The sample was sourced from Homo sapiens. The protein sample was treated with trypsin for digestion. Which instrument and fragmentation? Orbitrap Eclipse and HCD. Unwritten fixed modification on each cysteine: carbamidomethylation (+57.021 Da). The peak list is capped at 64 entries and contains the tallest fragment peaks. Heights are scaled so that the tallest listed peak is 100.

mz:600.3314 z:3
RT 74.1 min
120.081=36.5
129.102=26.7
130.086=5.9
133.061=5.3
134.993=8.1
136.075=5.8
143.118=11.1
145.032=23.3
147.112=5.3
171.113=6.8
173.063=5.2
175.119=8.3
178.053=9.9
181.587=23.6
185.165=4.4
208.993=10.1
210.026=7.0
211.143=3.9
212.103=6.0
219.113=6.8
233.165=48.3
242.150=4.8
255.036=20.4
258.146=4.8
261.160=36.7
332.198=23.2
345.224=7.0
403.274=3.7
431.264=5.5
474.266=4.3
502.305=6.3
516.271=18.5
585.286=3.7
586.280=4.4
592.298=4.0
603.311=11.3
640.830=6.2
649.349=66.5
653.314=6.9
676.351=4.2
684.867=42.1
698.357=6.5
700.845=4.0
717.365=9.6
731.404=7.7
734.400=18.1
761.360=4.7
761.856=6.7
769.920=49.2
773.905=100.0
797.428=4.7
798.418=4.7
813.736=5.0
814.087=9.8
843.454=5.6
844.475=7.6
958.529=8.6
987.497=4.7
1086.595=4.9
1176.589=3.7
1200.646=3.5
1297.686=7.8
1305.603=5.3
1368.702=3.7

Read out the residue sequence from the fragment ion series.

The 3+ precursor ion, m/z 600.3314, has neutral mass 1797.972 Da.

y series, read from the C-terminus, starting from water plus a proton (19.018):
y1 175.119: +156.101 = R
y3 345.224: +170.105 = maybe A + V, or G + L/I; order not shown
y4 474.266: +129.042 = perhaps E
y5 603.311: +129.045 = E
y6 731.404: +128.093 = K
y7 844.475: +113.071 = L/I
y8 958.529: +114.054 = N
y9 1086.595: +128.066 = Q
y10 1200.646: +114.051 = N
y11 1297.686: +97.040 = P
Step from the final y ion to the whole peptide (MH+): 501.29 = a gap, left open

From the N-terminus, the b series, with one proton (1.007) as its origin:
b2 261.160: +260.153 = maybe F + L/I; order not shown
b3 332.198: +71.038 = A
b4 431.264: +99.066 = V
b5 502.305: +71.041 = A

The steps fix <gap 260.153>AVAPNQNLKE<gap 129.042><gap 170.105>R, where a mass stands for residues that they leave open. Leu and Ile weigh the same, so both are written L.

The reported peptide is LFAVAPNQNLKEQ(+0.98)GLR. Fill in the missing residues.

- LF: calculated 260.152, observed 260.153
- Q(+0.98): calculated 129.043, observed 129.042
- GL: calculated 170.106, observed 170.105
The peptide's calculated mass is 1797.974 Da.

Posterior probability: 99%
Peak annotations: y11 2+ = 649.349, y14 2+ = 769.920, a2 = 233.165, y12 2+ = 684.867, b2 = 261.160, imm. F = 120.081, b3 = 332.198, y13 2+ = 734.400, y5 = 603.311, internal-AV-CO = 143.118, y8 = 958.529, y1 = 175.119, y11 = 1297.686, y6 = 731.404, y7 = 844.475, y3 = 345.224, internal-FA = 219.113, internal-AV = 171.113, b5 = 502.305, y11-NH3 2+ = 640.830, internal-PN = 212.103, y15 2+ = 843.454, b4 = 431.264, y9 = 1086.595, internal-KE = 258.146, internal-AVA = 242.150, y5-NH3 = 586.280, y4 = 474.266, y12-NH3 2+ = 676.351, y10-NH3 2+ = 592.298, y12 = 1368.702, a4 = 403.274, y10 = 1200.646